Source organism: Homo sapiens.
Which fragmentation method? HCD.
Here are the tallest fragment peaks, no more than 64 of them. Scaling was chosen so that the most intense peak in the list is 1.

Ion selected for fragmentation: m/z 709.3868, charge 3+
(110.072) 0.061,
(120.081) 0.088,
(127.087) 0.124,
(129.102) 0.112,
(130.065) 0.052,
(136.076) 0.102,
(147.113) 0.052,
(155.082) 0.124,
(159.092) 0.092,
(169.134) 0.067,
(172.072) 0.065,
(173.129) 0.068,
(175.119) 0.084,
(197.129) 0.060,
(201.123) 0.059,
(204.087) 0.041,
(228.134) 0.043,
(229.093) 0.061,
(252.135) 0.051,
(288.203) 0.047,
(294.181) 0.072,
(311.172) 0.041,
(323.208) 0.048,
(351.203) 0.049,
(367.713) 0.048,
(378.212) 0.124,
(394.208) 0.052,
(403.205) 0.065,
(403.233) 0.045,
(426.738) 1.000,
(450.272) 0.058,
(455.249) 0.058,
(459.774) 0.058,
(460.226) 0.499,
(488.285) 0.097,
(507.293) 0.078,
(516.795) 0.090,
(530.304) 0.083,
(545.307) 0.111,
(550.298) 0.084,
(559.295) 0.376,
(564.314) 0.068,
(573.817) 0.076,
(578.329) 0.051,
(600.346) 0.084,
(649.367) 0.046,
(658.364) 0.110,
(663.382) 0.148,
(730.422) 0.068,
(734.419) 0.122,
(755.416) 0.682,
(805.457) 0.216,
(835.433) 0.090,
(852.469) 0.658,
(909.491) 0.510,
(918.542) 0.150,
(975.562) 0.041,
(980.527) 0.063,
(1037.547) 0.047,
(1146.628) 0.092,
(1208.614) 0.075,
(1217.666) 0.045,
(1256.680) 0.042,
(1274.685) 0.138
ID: VGPGPAAIAALGGGGAGPPVVGGGGGR - 99%
Elemental formula: C92H152N30O28; Monoisotopic mass: 2125.1392 Da; Explained intensity: 79%; Bonds covered: 17 of 26; Protein: Oxysterol-binding protein 1 (OSBP, P22059); Position in protein: 10-36; Taxon: Homo sapiens; Observed mass: 2125.139 Da; Stretches of unproven order: V1-G4, P5-A7
Explained peaks:
m/z 127.09: GP-CO internal
m/z 129.10: a2+
m/z 155.08: GP internal
m/z 169.13: PV-CO internal
m/z 172.07: GGG internal
m/z 175.12: y1+
m/z 197.13: PV internal
m/z 228.13: LGG internal
m/z 229.09: GGGG internal
m/z 252.14: PGP internal
m/z 294.18: PPV internal
m/z 311.17: b4+
m/z 351.20: GPPV internal
m/z 378.21: y9++
m/z 394.21: PGPAA internal
m/z 403.21: y5+
m/z 426.74: y10++
m/z 450.27: PPVVG internal
m/z 455.25: y11++
m/z 460.23: y6+
m/z 507.29: PGPAAI internal
m/z 550.30: b7+
m/z 559.30: y7+
m/z 658.36: y8+
m/z 663.38: b8+
m/z 734.42: b9+
m/z 755.42: y9+
m/z 805.46: b10+
m/z 852.47: y10+
m/z 909.49: y11+
m/z 918.54: b11+
m/z 975.56: b12+
m/z 980.53: y12+
m/z 1037.55: y13+
m/z 1146.63: b15+
m/z 1208.61: y16+
m/z 1217.67: b16+
m/z 1256.68: b17-H2O+
m/z 1274.69: b17+